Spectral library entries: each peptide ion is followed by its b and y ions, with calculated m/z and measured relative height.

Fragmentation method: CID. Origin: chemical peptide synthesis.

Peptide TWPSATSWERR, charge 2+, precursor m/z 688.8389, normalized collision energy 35
[288.134, 90] [b2]
[331.220, 190] [y2]
[417.714, 10] [y6++]
[453.233, 20] [y7++]
[460.263, 10] [y3]
[496.749, 10] [y8++]
[543.256, 10] [b5]
[545.275, 999] [y9++]
[601.783, 10] [b10++]
[638.315, 110] [y10++]
[644.304, 20] [b6]
[646.342, 30] [y4]
[731.336, 20] [b7]
[733.374, 30] [y5]
[834.422, 30] [y6]
[905.459, 10] [y7]
[917.415, 10] [b8]
[992.491, 30] [y8]
[1046.458, 50] [b9]
[1089.544, 150] [y9]
[1202.559, 100] [b10]

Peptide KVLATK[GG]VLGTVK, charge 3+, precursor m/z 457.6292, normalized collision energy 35
[147.113, 40] [y1]
[228.171, 40] [b2]
[246.181, 40] [y2]
[259.171, 30] [y5++]
[308.705, 50] [y6++]
[341.255, 220] [b3]
[347.229, 70] [y3]
[378.242, 180] [b6++]
[404.250, 879] [y4]
[412.292, 250] [b4]
[427.777, 300] [b7++]
[429.774, 270] [y7++]
[480.298, 150] [y8++]
[484.319, 350] [b8++]
[513.340, 450] [b5]
[515.816, 170] [y9++]
[517.334, 999] [y5]
[563.353, 80] [b10++]
[572.358, 210] [y10++]
[612.887, 170] [b11++]
[616.403, 659] [y6]
[621.893, 370] [y11++]
[755.477, 50] [b6]
[854.546, 30] [b7]
[858.541, 20] [y7]

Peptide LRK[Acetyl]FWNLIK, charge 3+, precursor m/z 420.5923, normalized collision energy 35
[147.113, 80] [y1]
[187.144, 40] [y3++]
[220.653, 40] [b3++]
[244.166, 50] [y4++]
[260.197, 140] [y2]
[270.192, 50] [b2]
[294.187, 130] [b4++]
[337.205, 130] [y5++]
[373.281, 999] [y3]
[387.227, 579] [b5++]
[410.739, 170] [y6++]
[440.298, 130] [b3]
[444.248, 220] [b6++]
[487.324, 809] [y4]
[495.792, 80] [y7++]
[500.790, 230] [b7++]
[557.332, 170] [b8++]
[573.843, 280] [y8++]
[587.366, 250] [b4]
[673.403, 400] [y5]
[773.446, 30] [b5]
[820.472, 20] [y6]
[887.489, 20] [b6]
[1000.573, 30] [b7]

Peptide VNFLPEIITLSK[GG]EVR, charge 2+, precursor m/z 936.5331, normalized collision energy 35
[274.187, 10] [y2]
[361.187, 200] [b3]
[403.230, 40] [y3]
[474.271, 90] [b4]
[586.854, 20] [y9++]
[645.368, 100] [y4]
[700.366, 220] [b6]
[732.400, 330] [y5]
[756.443, 70] [y12++]
[813.451, 509] [b7]
[829.977, 80] [y13++]
[845.484, 110] [y6]
[886.999, 10] [y14++]
[926.535, 20] [b8]
[946.532, 280] [y7]
[1027.582, 20] [b9]
[1059.616, 280] [y8]
[1140.666, 60] [b10]
[1172.700, 70] [y9]
[1227.698, 10] [b11]
[1301.742, 30] [y10]
[1398.795, 999] [y11]
[1469.836, 20] [b12]
[1511.879, 30] [y12]
[1598.879, 20] [b13]
[1697.947, 40] [b14]

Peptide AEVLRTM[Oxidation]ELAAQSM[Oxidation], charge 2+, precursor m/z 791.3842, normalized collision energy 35
[253.085, 190] [y2]
[300.155, 20] [b3]
[381.144, 150] [y3]
[409.215, 10] [b7++]
[413.239, 20] [b4]
[452.181, 300] [y4]
[523.218, 270] [y5]
[530.279, 20] [b9++]
[565.797, 80] [b10++]
[569.341, 210] [b5]
[585.268, 20] [y10++]
[601.316, 120] [b11++]
[636.302, 140] [y6]
[641.810, 70] [y11++]
[665.345, 130] [b12++]
[670.388, 60] [b6]
[691.344, 120] [y12++]
[708.861, 480] [b13++]
[755.866, 160] [y13++]
[765.345, 180] [y7]
[817.424, 110] [b7]
[912.380, 50] [y8]
[946.466, 180] [b8]
[1013.428, 210] [y9]
[1059.550, 809] [b9]
[1130.587, 999] [b10]
[1169.529, 70] [y10]
[1201.625, 609] [b11]
[1282.613, 20] [y11]
[1329.683, 629] [b12]
[1416.715, 120] [b13]

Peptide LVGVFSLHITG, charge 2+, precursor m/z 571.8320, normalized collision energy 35
[177.087, 20] [y2]
[213.160, 210] [b2]
[270.181, 130] [b3]
[290.171, 20] [y3]
[369.250, 320] [b4]
[387.711, 40] [y7++]
[427.230, 120] [y4]
[437.245, 20] [y8++]
[465.756, 50] [y9++]
[483.792, 80] [b9++]
[515.290, 250] [y10++]
[516.318, 150] [b5]
[534.316, 450] [b10++]
[540.314, 250] [y5]
[603.350, 20] [b6]
[627.346, 200] [y6]
[716.434, 30] [b7]
[774.414, 899] [y7]
[853.493, 80] [b8]
[873.483, 50] [y8]
[930.504, 999] [y9]
[966.577, 150] [b9]
[1029.573, 30] [y10]

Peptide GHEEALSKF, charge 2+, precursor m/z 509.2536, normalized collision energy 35
[166.086, 74] [y1]
[195.088, 407] [b2]
[294.181, 166] [y2]
[324.130, 278] [b3]
[362.667, 37] [b7++]
[381.213, 278] [y3]
[412.213, 19] [y7++]
[426.714, 426] [b8++]
[453.173, 204] [b4]
[480.743, 148] [y8++]
[494.297, 148] [y4]
[524.210, 148] [b5]
[565.334, 130] [y5]
[637.294, 684] [b6]
[694.377, 240] [y6]
[724.326, 999] [b7]
[823.420, 684] [y7]
[852.421, 240] [b8]

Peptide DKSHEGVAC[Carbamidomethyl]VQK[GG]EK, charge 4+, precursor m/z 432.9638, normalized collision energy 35
[147.113, 10] [y1]
[234.614, 10] [b4++]
[244.129, 10] [b2]
[276.155, 80] [y2]
[299.135, 30] [b5++]
[323.680, 30] [y4++]
[328.812, 50] [b9+++]
[359.190, 20] [y8+++]
[361.834, 40] [b10+++]
[373.214, 40] [y5++]
[377.180, 30] [b7++]
[378.197, 30] [y9+++]
[404.521, 320] [b11+++]
[412.698, 220] [b8++]
[421.212, 190] [y10+++]
[453.229, 20] [y6++]
[468.220, 30] [b4]
[485.233, 150] [b12+++]
[488.748, 40] [y7++]
[492.714, 999] [b9++]
[495.909, 40] [y12+++]
[518.293, 390] [y3]
[528.247, 110] [b13+++]
[542.248, 290] [b10++]
[566.793, 50] [y9++]
[597.263, 20] [b5]
[606.277, 100] [b11++]
[631.314, 10] [y10++]
[646.352, 170] [y4]
[745.420, 20] [y5]

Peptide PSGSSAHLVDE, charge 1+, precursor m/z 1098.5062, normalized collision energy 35
[487.215, 30] [b6]
[612.299, 110] [y5]
[624.274, 210] [b7]
[683.336, 50] [y6]
[737.358, 639] [b8]
[770.368, 40] [y7]
[836.426, 919] [b9]
[857.400, 30] [y8]
[914.421, 120] [y9]
[951.453, 999] [b10]
[1001.453, 90] [y10]

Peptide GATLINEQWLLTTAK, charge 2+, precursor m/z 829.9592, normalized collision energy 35
[319.198, 218] [y3]
[343.198, 102] [b4]
[420.245, 448] [y4]
[456.282, 205] [b5]
[533.329, 320] [y5]
[545.301, 141] [y9++]
[570.325, 77] [b6]
[602.322, 64] [y10++]
[646.413, 256] [y6]
[658.864, 128] [y11++]
[699.367, 218] [b7]
[715.406, 448] [y12++]
[765.930, 243] [y13++]
[801.448, 487] [y14++]
[960.551, 384] [y8]
[1013.505, 102] [b9]
[1089.594, 269] [y9]
[1126.589, 230] [b10]
[1203.637, 999] [y10]
[1239.673, 230] [b11]
[1316.721, 333] [y11]
[1340.721, 256] [b12]
[1429.805, 102] [y12]
[1441.769, 51] [b13]
[1512.806, 26] [b14]

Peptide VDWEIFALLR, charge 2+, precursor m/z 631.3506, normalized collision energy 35
[215.103, 51] [b2]
[288.203, 220] [y2]
[366.742, 34] [y6++]
[401.182, 271] [b3]
[472.324, 322] [y4]
[524.303, 474] [y8++]
[530.225, 271] [b4]
[581.816, 152] [y9++]
[619.393, 999] [y5]
[643.309, 169] [b5]
[732.477, 474] [y6]
[790.377, 203] [b6]
[861.414, 457] [b7]
[974.498, 305] [b8]
[1047.599, 186] [y8]
[1087.582, 186] [b9]
[1162.625, 51] [y9]

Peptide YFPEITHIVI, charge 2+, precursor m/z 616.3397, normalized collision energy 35
[231.170, 40] [y2]
[311.139, 210] [b2]
[461.274, 859] [y8++]
[481.313, 40] [y4]
[501.258, 120] [b8++]
[534.808, 20] [y9++]
[537.234, 390] [b4]
[550.792, 999] [b9++]
[582.361, 30] [y5]
[650.318, 20] [b5]
[695.445, 20] [y6]
[751.366, 20] [b6]
[824.488, 10] [y7]
[888.425, 30] [b7]
[921.540, 529] [y8]
[1001.509, 150] [b8]
[1100.578, 140] [b9]

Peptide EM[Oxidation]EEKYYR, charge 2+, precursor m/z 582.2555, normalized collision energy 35
[338.182, 500] [y2]
[379.695, 500] [y5++]
[501.246, 999] [y3]
[517.734, 999] [y7++]
[629.341, 749] [y4]
[758.383, 749] [y5]
[887.426, 500] [y6]

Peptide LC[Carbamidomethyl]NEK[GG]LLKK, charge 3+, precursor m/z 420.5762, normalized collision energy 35
[147.113, 20] [y1]
[274.122, 100] [b2]
[275.208, 40] [y2]
[372.261, 80] [y5++]
[380.176, 20] [b5++]
[388.165, 50] [b3]
[436.782, 40] [y6++]
[493.803, 689] [y7++]
[501.376, 50] [y4]
[517.208, 40] [b4]
[557.308, 20] [b8++]
[573.819, 999] [y8++]
[743.514, 10] [y5]
[759.345, 10] [b5]
[872.429, 20] [b6]
[985.514, 20] [b7]